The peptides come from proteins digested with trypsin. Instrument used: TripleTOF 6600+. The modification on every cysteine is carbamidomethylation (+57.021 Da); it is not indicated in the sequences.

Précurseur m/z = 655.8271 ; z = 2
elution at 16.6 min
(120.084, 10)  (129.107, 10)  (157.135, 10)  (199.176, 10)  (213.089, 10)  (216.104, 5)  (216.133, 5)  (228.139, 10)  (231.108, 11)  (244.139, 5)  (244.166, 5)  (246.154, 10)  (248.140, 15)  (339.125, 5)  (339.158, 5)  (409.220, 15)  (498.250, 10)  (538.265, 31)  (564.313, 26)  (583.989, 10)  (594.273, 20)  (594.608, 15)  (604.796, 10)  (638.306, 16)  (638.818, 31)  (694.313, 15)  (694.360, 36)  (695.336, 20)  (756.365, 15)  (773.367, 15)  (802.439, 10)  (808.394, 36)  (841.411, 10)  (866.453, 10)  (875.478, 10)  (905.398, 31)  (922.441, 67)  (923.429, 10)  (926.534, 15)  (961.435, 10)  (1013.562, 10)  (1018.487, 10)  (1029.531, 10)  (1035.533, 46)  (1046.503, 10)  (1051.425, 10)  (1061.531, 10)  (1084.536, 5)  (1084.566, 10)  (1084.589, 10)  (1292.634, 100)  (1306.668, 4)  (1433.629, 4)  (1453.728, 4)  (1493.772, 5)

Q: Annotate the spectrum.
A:
mz,ion
246.15,y2
409.22,y3
538.27,y4
694.36,y6
808.39,y7
922.44,y8
1035.53,y9
905.40,y8-NH3
1018.49,y9-NH3
756.37,b7-NH3
248.14,a2

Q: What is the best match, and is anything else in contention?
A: QFLNNGVEYAR, probability 99%

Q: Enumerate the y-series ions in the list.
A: y2, y3, y4, y6, y7, y8 and y9.